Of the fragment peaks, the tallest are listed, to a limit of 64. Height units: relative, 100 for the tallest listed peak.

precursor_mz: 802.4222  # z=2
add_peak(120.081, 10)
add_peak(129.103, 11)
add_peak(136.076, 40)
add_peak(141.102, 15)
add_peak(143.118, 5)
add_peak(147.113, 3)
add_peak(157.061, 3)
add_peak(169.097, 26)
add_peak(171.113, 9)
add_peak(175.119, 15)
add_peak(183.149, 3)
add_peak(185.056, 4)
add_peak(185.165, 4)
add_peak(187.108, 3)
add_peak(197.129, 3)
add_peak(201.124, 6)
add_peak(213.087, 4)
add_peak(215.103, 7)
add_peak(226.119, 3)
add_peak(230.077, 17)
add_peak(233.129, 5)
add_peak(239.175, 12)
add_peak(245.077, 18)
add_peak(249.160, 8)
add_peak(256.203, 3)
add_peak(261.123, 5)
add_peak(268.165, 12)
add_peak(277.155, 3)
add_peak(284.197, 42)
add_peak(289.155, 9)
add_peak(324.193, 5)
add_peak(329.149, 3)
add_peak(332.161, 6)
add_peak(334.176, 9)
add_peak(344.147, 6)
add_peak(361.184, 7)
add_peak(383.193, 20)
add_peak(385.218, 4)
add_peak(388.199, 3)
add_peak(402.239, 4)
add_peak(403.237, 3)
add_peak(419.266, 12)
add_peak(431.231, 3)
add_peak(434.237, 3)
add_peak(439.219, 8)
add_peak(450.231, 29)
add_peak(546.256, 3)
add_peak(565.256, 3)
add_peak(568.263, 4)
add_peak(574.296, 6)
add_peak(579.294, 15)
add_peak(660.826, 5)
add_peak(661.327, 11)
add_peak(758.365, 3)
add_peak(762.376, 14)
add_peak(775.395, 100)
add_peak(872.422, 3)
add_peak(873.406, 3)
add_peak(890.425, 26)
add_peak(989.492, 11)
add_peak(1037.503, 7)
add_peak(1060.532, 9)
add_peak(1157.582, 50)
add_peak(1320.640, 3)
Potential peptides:
  LGIYPAVDPLDSTSR (confident)
Theoretical neutral mass: 1602.8253 Da | Precursor mass error: +2.8 ppm | Intensity explained: 70% | Taxon: Mus musculus | Neutral mass: 1602.830 Da | Order not shown by the fragments: L1-G2, P9-L10, S12-S14
Peak identities:
  775.395 y7
  1157.582 y11
  284.197 b3
  136.076 imm. Y
  450.231 y4
  169.097 int PA
  890.425 y8
  383.193 int PAVD
  175.119 y1
  141.102 int PA-CO
  579.294 y11++
  268.165 int PAV
  989.492 y9
  334.176 int GIY
  1060.532 y10
  171.113 b2
  249.160 int IY-CO
  215.103 int VD
  332.161 int YPA
  660.826 y12++
  143.118 a2
  261.123 int YP
  233.129 int YP-CO
  213.087 int DP
  1320.640 y12
  277.155 int IY
  431.231 int GIYP
  388.199 y7++
  187.108 int VD-CO
  256.203 a3
  565.256 y5
  758.365 y7-NH3

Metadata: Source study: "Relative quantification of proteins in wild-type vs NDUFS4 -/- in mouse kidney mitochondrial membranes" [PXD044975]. Sample from Mus musculus. Sample conditions: material: kidney mitochondrial membranes; genotype: Ndufs4 knockout (-/-); health: Leigh syndrome model; time: age 4-5 weeks. The enzyme used for digestion was trypsin. Data were collected with HCD fragmentation on Q Exactive HF.